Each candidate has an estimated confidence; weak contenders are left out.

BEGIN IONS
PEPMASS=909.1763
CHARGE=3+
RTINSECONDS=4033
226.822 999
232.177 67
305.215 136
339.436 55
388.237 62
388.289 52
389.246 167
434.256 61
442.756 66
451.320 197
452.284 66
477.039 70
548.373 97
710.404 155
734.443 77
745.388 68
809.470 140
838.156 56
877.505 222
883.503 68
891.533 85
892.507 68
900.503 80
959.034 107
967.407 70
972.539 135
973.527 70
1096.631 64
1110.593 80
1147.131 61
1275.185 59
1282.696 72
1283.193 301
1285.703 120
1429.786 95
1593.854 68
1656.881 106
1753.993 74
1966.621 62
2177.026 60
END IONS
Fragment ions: {"y3 +TIR": 389.246, "y8": 973.527, "y9 +H": 1110.593, "y13": 1753.993, "y13(2+)": 877.505, "y14(2+) +Y": 959.034, "b1 +[+304.2071]-E": 434.256, "b3 +LY": 710.404, "b4 +V": 809.470, "b5 +Y": 972.539, "cleaved tag": 305.215}
Peptide call: [+304.2071]-ELYVYPGGK[+304.2071]HELINDTIR, probability 90%
PTMs: a TMTpro tag on the N-terminus and a TMTpro tag on K9
Calculated mass: 2724.5096 Da
Error: -0.9 ppm
Explained intensity: 29%
From protein: Serine aminopeptidase S33 domain-containing protein (Bd3128, Q6MIM6)
Taxon: Bdellovibrio bacteriovorus

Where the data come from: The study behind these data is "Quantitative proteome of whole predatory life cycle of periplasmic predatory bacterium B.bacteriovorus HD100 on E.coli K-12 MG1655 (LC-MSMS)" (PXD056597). Sample origin: Bdellovibrio bacteriovorus HD100. Recorded for this sample: strain: HD100 and K-12 MG1655; material: cell pellet; genotype: wild type; medium: Ca/HEPES buffer. The digest was prepared with trypsin. The peptides were measured on Orbitrap Fusion Lumos.